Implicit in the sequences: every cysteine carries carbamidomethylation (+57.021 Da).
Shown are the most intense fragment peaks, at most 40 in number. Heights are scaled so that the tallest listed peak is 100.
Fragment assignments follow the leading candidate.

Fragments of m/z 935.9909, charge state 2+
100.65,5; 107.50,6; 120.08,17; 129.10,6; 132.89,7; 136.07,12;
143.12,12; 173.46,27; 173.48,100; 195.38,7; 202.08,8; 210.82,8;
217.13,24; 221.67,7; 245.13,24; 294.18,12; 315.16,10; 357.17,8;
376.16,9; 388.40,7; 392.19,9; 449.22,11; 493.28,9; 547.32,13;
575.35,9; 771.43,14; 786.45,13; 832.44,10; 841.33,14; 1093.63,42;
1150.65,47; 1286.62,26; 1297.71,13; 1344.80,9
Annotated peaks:
F immonium 120.08
y1-H2O 129.10
y2 294.18
internal PFF 392.19
internal PFFG 449.22
y10++ 547.32
y5 575.35
y14++ 771.43
y7 786.45
y10 1093.63
y11 1150.65
y12 1297.71
Leading candidate: DDVPFFGPPLPNPAIFK
ID confidence: very likely
Next best: nothing close
Calculated mass: 1869.9665 Da; Error: +0.4 ppm; Intensity explained: 37%; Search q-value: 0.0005; Source protein: Rap1 GTPase-activating protein 1 (H4Q32_015774, A0ABQ8LGE2); Neutral mass: 1869.967 Da; Order taken from the database: D1-V3, P4-F5, P8-L10, P11-N12, P13-I15, F16-K17

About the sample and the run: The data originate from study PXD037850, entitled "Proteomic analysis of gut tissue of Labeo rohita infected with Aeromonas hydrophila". Sample source (organism): Labeo rohita. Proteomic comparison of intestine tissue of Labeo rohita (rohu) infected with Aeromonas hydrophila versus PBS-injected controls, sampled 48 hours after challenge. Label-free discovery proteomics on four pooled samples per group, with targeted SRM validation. The sample: material: intestine tissue; treatment: vehicle (PBS injection); time: 48 hours post infection. Enzyme: trypsin. Instrument and fragmentation method: Orbitrap Fusion, HCD.